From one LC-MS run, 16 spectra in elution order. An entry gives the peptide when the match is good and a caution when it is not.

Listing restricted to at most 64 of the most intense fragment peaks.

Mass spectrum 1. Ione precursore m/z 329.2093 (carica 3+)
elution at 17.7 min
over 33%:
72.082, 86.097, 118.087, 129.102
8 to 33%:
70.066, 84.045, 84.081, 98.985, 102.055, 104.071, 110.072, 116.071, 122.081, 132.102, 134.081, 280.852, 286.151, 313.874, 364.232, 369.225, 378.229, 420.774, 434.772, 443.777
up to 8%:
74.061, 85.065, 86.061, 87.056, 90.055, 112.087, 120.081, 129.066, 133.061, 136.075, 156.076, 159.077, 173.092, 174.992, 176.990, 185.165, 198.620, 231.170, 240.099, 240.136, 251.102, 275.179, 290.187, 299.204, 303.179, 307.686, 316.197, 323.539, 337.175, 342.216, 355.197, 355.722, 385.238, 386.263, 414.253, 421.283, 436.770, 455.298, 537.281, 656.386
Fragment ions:
ion	m/z
y1 +V	118.09
y2 +L	231.17
b2 +RE	286.15
b6	656.39
b7^2 +V	378.23
b8^2 +L	434.77
b3-H2O^2	198.62
b7-H2O^2	369.23
precursor-NH3^3	323.54
int GGKV	342.22
V immonium	72.08
E-H2O immonium	84.05
K-NH3 immonium	84.08
L/I immonium	86.10
E immonium	102.06
R-NH3 immonium	112.09
Peptide call: REKGGKVLV [99%]
Calculated mass: 984.6080 Da
Precursor mass error: -2.0 ppm
Share of listed intensity explained: 49%
Neutral mass: 984.606 Da
Order not fixed by the main ion series: R1-E2, K3-K6

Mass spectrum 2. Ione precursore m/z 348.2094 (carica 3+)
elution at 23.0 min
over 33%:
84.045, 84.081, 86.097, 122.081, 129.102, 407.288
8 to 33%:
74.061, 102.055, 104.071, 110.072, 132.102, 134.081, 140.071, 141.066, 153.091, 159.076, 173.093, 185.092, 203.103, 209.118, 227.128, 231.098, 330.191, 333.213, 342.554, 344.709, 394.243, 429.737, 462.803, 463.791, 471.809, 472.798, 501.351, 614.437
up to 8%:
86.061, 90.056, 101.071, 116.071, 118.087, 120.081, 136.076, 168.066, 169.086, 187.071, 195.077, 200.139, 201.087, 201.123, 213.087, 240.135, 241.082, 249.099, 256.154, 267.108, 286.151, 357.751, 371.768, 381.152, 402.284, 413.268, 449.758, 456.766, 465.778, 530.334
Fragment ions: -
Peptide call: unknown
Neutral mass: 1041.606 Da

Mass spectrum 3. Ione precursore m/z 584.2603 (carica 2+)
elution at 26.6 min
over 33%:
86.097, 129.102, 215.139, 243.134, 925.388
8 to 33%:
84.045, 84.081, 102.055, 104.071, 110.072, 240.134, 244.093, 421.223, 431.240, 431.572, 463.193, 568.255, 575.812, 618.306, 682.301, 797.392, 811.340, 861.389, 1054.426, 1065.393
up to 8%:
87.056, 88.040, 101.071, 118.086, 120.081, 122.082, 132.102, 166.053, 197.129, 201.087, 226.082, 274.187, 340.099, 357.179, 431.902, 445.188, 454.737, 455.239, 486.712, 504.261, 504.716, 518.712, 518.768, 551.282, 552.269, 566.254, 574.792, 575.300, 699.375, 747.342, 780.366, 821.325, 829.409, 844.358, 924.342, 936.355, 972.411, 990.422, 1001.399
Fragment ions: -
Peptide call: no reliable match
Neutral mass: 1166.506 Da

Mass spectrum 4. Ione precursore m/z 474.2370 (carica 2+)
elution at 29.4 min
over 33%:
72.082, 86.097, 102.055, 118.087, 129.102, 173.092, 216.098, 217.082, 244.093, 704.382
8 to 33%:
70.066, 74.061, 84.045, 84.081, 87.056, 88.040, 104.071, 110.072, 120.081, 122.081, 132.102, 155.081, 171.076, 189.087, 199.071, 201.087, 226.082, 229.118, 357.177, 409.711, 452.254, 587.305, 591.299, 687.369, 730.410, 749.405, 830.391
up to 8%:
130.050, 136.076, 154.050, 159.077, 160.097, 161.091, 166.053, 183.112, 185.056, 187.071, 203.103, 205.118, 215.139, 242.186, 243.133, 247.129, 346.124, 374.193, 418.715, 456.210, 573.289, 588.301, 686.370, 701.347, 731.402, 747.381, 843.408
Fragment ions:
ion	m/z
y1 +V	118.09
y2 +E	247.13
y5 +KSE	591.30
y6 +I	704.38
b2 +NE	244.09
b3 +I	357.18
b6 +KSE	701.35
b7 +E	830.39
y2-H2O	229.12
y5-H2O	573.29
y6-H2O	686.37
b2-H2O	226.08
a1	87.06
a2	216.10
int SE-CO	189.09
int SE-H2O	199.07
int EI-CO	215.14
int SE	217.08
int IK	242.19
int EI	243.13
int SEE	346.12
V immonium	72.08
E-H2O immonium	84.05
K-NH3 immonium	84.08
L/I immonium	86.10
E immonium	102.06
Peptide call: NEIKSEEV [95%]
Calculated mass: 946.4607 Da
Precursor mass error: -1.4 ppm
Share of listed intensity explained: 62%
Neutral mass: 946.459 Da
Order not fixed by the main ion series: N1-E2, K4-E6

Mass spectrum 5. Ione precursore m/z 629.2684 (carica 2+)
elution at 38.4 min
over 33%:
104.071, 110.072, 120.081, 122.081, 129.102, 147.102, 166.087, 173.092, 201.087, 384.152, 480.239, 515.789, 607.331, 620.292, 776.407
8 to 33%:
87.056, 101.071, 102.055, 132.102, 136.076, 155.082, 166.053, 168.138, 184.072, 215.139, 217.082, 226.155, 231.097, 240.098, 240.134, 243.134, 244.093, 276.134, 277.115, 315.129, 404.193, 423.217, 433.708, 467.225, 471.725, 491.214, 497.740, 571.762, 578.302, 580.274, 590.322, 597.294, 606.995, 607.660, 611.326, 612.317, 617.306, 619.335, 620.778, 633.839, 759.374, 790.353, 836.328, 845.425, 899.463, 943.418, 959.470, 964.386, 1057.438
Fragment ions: -
Peptide call: not identified
Neutral mass: 1256.522 Da

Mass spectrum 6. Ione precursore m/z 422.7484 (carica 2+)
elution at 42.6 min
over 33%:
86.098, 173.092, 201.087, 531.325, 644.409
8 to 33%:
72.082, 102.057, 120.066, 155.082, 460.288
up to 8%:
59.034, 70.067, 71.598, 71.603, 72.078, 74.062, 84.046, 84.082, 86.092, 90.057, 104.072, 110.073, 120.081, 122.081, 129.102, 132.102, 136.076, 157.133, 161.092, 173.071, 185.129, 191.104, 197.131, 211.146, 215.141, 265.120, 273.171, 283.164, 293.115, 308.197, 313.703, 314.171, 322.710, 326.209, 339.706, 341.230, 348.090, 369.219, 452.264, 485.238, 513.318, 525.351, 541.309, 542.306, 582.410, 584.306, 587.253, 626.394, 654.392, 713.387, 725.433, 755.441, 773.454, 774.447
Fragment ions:
ion	m/z
y1 +T	120.07
y2 +A	191.10
y4 +RI	460.29
y5 +A	531.33
y6 +L	644.41
y6^2	322.71
y7 +E	773.45
b2 +AE	201.09
b3 +L	314.17
b5 +AR	541.31
b6 +I	654.39
b7 +A	725.43
y1-H2O	102.06
y5-H2O	513.32
y6-H2O	626.39
y6-H2O^2	313.70
y7-H2O	755.44
a2	173.09
int LA-CO	157.13
int LA	185.13
int LAR	341.23
L/I immonium	86.10
Peptide call: AELARIAT [90%]
Calculated mass: 843.4814 Da
Precursor mass error: +1.0 ppm
Share of listed intensity explained: 72%
Neutral mass: 843.482 Da
Order not fixed by the main ion series: none

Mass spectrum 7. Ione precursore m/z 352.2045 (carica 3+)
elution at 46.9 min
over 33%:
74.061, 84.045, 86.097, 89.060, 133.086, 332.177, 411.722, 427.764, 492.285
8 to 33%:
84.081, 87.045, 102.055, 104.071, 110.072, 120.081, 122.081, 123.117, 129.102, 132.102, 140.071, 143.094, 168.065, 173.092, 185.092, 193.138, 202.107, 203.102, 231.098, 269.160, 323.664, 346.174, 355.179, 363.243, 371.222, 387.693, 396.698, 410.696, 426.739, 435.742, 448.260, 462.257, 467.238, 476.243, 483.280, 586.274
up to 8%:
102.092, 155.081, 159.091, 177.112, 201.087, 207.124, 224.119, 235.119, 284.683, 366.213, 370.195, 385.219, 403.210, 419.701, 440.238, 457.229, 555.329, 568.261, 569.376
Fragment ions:
ion	m/z
y1 +L	132.10
y5	569.38
y6^2 +R	363.24
y7^2 +E	427.76
y8^2 +E	492.29
b2 +AE	201.09
b6^2	370.20
b7^2 +I	426.74
b8^2 +A	462.26
y8-H2O^2	483.28
a2	173.09
E-H2O immonium	84.05
L/I immonium	86.10
E immonium	102.06
Peptide call: AEERPRIAL [99%]
Calculated mass: 1053.5931 Da
Precursor mass error: -1.3 ppm
Share of listed intensity explained: 35%
Neutral mass: 1053.592 Da
Order not fixed by the main ion series: P5-R6

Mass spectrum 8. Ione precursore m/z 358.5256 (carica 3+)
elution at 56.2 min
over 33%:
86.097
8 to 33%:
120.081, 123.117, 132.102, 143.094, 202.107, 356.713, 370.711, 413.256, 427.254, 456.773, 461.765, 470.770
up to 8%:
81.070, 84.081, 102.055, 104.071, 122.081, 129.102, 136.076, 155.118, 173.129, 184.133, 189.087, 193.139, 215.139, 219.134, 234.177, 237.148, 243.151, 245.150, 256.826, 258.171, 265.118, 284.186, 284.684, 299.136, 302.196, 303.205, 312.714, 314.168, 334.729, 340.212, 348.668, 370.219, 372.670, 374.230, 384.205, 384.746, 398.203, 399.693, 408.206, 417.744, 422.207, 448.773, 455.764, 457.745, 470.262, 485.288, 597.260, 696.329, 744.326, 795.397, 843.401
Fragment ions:
ion	m/z
y1 +L	132.10
b5	597.26
b5^2	299.14
b6 +V	696.33
b6^2	348.67
b7 +V	795.40
b7^2	398.20
a2	189.09
int DVV	314.17
K-NH3 immonium	84.08
L/I immonium	86.10
E immonium	102.06
F immonium	120.08
Peptide call: SEKHDVVFL [65%]; alternatively none of these [35%]
Neutral mass: 1072.555 Da

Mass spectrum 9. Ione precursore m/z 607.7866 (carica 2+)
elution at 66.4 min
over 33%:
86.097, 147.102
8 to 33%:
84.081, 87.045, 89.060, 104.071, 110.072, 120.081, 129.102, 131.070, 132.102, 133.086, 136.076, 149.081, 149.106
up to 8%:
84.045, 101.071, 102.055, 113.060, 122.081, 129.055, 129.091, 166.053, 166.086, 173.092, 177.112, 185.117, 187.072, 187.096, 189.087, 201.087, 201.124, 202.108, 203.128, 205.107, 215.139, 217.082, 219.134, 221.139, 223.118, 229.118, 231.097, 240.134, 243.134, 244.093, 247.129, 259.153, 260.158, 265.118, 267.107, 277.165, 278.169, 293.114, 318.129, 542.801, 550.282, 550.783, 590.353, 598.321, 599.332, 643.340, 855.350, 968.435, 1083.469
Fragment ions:
ion	m/z
y1 +L	132.10
y2 +D	247.13
b7	855.35
b8 +I	968.44
b9 +D	1083.47
y2-H2O	229.12
b2-H2O	240.13
E-H2O immonium	84.05
K-NH3 immonium	84.08
L/I immonium	86.10
E immonium	102.06
F immonium	120.08
Peptide call: KEFSM[+15.9949]TDIDL [55%]; alternatively none of these [45%]
Neutral mass: 1213.559 Da

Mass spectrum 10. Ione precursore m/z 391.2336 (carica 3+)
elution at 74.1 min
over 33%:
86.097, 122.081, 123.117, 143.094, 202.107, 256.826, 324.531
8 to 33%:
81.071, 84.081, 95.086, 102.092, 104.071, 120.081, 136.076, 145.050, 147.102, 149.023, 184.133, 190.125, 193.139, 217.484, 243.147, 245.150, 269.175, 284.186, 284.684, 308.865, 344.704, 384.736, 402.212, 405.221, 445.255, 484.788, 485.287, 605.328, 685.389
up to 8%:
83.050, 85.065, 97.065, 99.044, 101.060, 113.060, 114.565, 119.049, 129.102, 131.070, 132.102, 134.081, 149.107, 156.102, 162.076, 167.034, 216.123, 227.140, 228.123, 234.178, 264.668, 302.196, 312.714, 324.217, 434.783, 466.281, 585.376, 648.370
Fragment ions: -
Peptide call: no confident match
Neutral mass: 1170.679 Da

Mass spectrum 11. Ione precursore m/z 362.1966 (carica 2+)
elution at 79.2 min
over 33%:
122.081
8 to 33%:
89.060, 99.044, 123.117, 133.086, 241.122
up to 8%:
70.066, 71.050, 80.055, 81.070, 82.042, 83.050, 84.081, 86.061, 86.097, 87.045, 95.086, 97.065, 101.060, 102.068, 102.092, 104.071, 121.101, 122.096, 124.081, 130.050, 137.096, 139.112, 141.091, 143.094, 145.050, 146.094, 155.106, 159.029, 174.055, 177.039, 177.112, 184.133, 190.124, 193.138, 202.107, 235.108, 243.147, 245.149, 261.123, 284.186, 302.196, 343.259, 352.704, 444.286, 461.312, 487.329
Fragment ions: -
Peptide call: no confident match
Neutral mass: 722.379 Da

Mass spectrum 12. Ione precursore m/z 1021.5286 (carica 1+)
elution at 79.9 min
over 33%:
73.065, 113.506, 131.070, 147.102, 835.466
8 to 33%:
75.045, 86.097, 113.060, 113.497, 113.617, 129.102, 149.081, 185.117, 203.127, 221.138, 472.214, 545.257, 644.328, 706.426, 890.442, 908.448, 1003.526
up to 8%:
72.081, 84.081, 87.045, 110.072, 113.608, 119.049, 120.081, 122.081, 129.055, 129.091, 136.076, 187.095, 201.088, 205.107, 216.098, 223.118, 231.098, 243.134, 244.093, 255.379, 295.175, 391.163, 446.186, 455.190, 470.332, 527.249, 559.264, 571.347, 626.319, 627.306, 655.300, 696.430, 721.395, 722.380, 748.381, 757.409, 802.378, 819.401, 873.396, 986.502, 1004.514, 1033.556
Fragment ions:
ion	m/z
y6	706.43
y7 +E	835.47
b4	472.21
b7 +SLF	819.40
b8 +A	890.44
b4-NH3	455.19
b6-NH3	655.30
b7-NH3	802.38
precursor-H2O	1003.53
precursor-NH3	1004.51
L/I immonium	86.10
F immonium	120.08
Peptide call: GEERSLFAL [99%]
Calculated mass: 1020.5240 Da
Precursor mass error: -2.6 ppm
Share of listed intensity explained: 22%
Neutral mass: 1020.521 Da
Order not fixed by the main ion series: G1-E2, S5-F7

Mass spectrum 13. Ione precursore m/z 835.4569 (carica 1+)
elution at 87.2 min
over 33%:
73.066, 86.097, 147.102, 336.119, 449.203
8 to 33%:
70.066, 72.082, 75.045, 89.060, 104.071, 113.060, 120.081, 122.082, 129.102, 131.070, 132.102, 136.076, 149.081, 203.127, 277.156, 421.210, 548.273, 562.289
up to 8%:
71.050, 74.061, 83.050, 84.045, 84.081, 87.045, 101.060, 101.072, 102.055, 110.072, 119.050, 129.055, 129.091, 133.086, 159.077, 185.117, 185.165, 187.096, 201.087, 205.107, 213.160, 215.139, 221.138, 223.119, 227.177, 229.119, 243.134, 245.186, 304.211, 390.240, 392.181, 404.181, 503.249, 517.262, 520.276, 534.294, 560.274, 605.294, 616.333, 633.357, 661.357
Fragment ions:
ion	m/z
y1 +I	132.10
b2 +VE	229.12
b3 +Y	392.18
b4 +G	449.20
b5 +V	548.27
b6 +G	605.29
y2-H2O	213.16
a4	421.21
a5	520.28
V immonium	72.08
E-H2O immonium	84.05
L/I immonium	86.10
E immonium	102.06
Y immonium	136.08
Peptide call: VEYGVGVI [90%]
Calculated mass: 834.4487 Da
Precursor mass error: +1.1 ppm
Share of listed intensity explained: 29%
Neutral mass: 834.450 Da
Order not fixed by the main ion series: V1-E2

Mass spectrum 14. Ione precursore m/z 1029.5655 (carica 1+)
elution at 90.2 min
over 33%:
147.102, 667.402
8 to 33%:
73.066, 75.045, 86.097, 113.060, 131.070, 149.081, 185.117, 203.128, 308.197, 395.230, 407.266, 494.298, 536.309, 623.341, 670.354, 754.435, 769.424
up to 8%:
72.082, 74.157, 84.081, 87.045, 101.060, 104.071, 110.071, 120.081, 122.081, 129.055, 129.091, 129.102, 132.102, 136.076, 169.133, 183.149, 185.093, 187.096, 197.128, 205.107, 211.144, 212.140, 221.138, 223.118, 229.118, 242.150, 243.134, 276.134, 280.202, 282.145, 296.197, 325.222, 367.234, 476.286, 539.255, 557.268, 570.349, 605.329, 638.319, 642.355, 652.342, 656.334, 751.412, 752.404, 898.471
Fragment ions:
ion	m/z
y1 +L	132.10
y5	570.35
y6 +P	667.40
y7 +S	754.44
b2 +FQ	276.13
b5 +SPP	557.27
b6 +I	670.35
b7 +V	769.42
b8 +E	898.47
y2-H2O	243.13
b5-H2O	539.26
b6-H2O	652.34
b7-H2O	751.41
b7-NH3	752.40
int SPP	282.15
int PPI	308.20
int SPPI	395.23
int PPIV	407.27
int PPIVE	536.31
V immonium	72.08
L/I immonium	86.10
F immonium	120.08
Peptide call: FQSPPIVEL [98%]
Calculated mass: 1028.5542 Da
Precursor mass error: +3.9 ppm
Share of listed intensity explained: 42%
Neutral mass: 1028.558 Da
Order not fixed by the main ion series: F1-Q2

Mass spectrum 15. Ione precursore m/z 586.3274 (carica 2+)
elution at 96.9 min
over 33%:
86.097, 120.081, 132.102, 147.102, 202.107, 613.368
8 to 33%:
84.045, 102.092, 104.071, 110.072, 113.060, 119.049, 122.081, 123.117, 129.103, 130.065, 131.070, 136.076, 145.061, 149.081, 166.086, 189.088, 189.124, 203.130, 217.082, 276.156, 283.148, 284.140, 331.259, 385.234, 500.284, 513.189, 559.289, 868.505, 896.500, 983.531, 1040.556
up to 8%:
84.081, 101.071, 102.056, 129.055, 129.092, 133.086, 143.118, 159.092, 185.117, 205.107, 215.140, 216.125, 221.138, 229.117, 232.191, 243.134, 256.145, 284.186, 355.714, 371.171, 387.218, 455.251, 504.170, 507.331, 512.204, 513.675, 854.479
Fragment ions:
ion	m/z
y1 +L	132.10
y2 +G	189.12
y3 +S	276.16
y5 +PW	559.29
b4	500.28
b5 +L	613.37
b6^2 +P	355.71
b7 +W	896.50
b8 +S	983.53
b9 +G	1040.56
a7	868.51
int PWS	371.17
E-H2O immonium	84.05
L/I immonium	86.10
E immonium	102.06
W immonium	159.09
Peptide call: RETLLPWSGL [95%]
Calculated mass: 1170.6397 Da
Precursor mass error: +0.5 ppm
Share of listed intensity explained: 39%
Neutral mass: 1170.640 Da
Order not fixed by the main ion series: R1-L4

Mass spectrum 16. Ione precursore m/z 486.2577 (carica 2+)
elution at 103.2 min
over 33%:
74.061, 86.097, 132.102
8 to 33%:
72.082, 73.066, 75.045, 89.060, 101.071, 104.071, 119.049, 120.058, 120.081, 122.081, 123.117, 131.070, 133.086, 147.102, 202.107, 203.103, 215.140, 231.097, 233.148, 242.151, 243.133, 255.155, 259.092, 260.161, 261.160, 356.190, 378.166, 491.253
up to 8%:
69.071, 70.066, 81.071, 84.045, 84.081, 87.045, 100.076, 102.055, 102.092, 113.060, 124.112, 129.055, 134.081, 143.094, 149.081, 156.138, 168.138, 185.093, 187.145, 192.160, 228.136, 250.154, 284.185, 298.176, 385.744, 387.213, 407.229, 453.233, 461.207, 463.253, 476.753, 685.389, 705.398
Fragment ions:
ion	m/z
y1 +I	132.10
y2 +T	233.15
b2 +TE	231.10
b3 +F	378.17
b4 +I	491.25
y2-H2O	215.14
y4-H2O	463.25
a1	74.06
a2	203.10
E-H2O immonium	84.05
L/I immonium	86.10
E immonium	102.06
F immonium	120.08
Peptide call: TEFIFTTI [85%]; alternatively none of these [15%]
Calculated mass: 970.5011 Da
Precursor mass error: -0.3 ppm
Share of listed intensity explained: 41%
Neutral mass: 970.501 Da
Order not fixed by the main ion series: T1-E2, F5-T6

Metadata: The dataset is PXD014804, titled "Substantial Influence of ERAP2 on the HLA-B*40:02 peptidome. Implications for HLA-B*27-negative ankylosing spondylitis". Species sampled: Homo sapiens. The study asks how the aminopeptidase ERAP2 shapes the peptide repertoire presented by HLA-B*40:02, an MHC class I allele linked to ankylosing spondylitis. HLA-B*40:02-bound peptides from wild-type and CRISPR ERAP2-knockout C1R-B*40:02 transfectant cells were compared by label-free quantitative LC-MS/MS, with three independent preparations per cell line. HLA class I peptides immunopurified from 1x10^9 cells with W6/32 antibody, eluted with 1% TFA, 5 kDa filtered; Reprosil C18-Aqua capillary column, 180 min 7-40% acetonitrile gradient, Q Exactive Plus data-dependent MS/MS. Recorded for this sample: strain: HMy2.C1R transfected with HLA-B*40:02; material: B lymphoblastoid cells; extract: HLA class I-bound peptides (W6/32 immunoaffinity, acid elution). Data were acquired on peptides that had not been treated with a protease. Precursor fragmentation: HCD.